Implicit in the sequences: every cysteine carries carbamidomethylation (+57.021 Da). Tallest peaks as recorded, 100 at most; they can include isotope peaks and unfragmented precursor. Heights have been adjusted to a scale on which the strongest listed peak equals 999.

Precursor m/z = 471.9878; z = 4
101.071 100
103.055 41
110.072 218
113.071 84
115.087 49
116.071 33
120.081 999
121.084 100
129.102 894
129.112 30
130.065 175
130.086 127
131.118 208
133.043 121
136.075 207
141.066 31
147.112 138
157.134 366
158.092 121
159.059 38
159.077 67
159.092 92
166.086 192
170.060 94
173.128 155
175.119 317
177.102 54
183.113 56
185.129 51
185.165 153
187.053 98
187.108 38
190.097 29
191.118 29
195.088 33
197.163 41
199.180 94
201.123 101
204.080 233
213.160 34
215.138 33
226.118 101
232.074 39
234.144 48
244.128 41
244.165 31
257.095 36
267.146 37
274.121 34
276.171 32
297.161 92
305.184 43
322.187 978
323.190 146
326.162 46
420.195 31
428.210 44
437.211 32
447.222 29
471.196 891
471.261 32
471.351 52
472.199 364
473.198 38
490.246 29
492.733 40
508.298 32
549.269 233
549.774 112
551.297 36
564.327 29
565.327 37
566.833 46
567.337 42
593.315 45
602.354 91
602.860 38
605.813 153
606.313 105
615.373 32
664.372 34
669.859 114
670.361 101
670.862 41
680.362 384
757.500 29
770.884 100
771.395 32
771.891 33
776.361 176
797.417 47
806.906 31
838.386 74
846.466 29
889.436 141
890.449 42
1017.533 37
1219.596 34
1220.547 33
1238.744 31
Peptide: LCASDKILEFDRDFR, 99%
Modified residues: only the fixed ones | Formula: C82H129N23O26S | Precursor error: +1.1 ppm | Cleavages seen: 11 of 14 | Source protein: Unconventional myosin-Id (MYO1D, O94832) | Location: 490-504 | Measured neutral mass: 1883.922 Da | Residues whose order the peaks leave open: L1-C2, S4-D5, F10-D11
Identified fragments: 175.119 -> y1, 322.187 -> y2, 437.211 -> y3, 593.315 -> y4, 297.161 -> y4++, 428.210 -> y6++, 492.733 -> y7++, 549.269 -> y8++, 605.813 -> y9++, 669.859 -> y10++, 770.884 -> y12++, 274.121 -> b2, 158.092 -> y1-NH3, 838.386 -> y6-NH3, 120.081 -> immonium F, 129.112 -> immonium R, 133.043 -> immonium C(cam), 121.084 -> immonium F iso1, 323.190 -> y2 iso1, 549.774 -> y8++ iso1, 606.313 -> y9++ iso1, 670.361 -> y10++ iso1, 670.862 -> y10++ iso2

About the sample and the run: Biological source: Homo sapiens. Experimental condition: material: primary fibroblasts; treatment: untreated control; extract: cytoplasmic fraction; method: LC-MS/MS data-dependent, Q Exactive, label-free. Peptides were produced with trypsin as the protease. MS2 fragmentation method: HCD.